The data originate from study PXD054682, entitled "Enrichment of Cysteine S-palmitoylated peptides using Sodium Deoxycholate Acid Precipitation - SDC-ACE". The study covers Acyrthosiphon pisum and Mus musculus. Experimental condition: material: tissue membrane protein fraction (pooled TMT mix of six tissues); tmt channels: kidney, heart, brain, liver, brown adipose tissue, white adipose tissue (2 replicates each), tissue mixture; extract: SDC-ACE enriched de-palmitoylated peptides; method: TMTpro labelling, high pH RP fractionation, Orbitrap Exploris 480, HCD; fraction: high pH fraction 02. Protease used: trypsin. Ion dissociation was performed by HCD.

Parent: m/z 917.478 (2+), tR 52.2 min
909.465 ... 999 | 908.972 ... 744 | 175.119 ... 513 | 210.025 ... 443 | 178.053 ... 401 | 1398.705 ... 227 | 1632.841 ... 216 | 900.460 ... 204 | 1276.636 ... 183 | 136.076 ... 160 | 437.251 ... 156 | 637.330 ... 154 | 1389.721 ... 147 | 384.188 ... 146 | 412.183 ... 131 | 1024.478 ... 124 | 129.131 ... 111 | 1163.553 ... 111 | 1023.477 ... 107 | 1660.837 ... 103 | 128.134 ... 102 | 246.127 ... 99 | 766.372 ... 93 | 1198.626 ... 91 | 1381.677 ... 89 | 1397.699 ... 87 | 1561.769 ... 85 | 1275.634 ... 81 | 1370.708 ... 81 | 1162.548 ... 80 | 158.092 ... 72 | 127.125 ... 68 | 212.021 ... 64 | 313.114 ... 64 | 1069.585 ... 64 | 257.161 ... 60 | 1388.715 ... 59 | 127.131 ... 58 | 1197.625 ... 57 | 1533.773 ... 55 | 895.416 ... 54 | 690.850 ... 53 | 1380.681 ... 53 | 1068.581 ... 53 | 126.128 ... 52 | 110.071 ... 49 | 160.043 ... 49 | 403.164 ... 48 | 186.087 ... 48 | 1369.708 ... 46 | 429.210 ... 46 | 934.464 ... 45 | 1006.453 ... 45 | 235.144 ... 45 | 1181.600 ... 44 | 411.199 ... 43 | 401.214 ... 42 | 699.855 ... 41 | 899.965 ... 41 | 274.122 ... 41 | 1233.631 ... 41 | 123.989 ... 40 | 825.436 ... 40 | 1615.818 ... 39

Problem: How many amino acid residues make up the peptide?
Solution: Residue count: 16.

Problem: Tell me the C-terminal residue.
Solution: Arginine, symbol R.

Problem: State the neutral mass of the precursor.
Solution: Neutral mass: 1832.941 Da; formula: (m/z − 1.00728) × 2.

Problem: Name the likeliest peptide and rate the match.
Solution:
- QGSGVILRQEEAEYVR 0.99

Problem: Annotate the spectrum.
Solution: 136.076 immonium Y, 158.092 a2, 175.119 y1, 186.087 b2, 257.161 y2-NH3, 313.114 b4-NH3, 401.214 a5, 411.199 b5-H2O, 412.183 b5-NH3, 429.210 b5, 437.251 y3, 637.330 y5, 766.372 y6, 895.416 y7, 1006.453 y8-NH3, 1023.477 y8, 1024.478 y8 isotope, 1068.581 b10, 1069.585 b10 isotope, 1162.548 y9-NH3, 1163.553 y9-NH3 isotope, 1197.625 b11, 1275.634 y10-NH3, 1369.708 a13, 1380.681 b13-NH3, 1381.677 b13-NH3 isotope, 1388.715 y11-NH3, 1397.699 b13